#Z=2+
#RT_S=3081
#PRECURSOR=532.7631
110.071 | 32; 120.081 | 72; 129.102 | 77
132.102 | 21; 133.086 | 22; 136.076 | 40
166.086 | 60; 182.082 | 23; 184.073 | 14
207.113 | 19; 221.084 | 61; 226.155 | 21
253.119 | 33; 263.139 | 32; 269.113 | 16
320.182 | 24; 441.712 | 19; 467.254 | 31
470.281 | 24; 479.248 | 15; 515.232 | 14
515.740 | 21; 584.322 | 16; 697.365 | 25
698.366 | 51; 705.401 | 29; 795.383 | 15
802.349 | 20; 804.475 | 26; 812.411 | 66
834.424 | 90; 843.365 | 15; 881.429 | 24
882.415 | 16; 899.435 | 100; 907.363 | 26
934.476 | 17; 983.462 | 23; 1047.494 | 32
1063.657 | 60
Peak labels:
immonium F: 120.081
y1: 166.086
b2: 226.155
y2: 253.119
b8-NH3++: 441.712
b4: 470.281
b5: 584.322
b6: 698.366
b7-NH3: 795.383
b7: 812.411
b8-H2O: 881.429
b8-NH3: 882.415
b8: 899.435
Rank 1: KPMLNNNSF (99%)
Bonds covered: 6 of 8; Species: Homo sapiens; Measured neutral mass: 1063.512 Da

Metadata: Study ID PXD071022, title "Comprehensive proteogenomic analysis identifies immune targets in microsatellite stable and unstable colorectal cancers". Organism: Homo sapiens. Recorded for this sample: material: primary tumor tissue (colon); clinical group: colorectal adenocarcinoma; extract: HLA class I peptides (W6/32 immunoprecipitation). The analysis was done without digesting the sample with a protease. Instrument of acquisition: Orbitrap Ascend.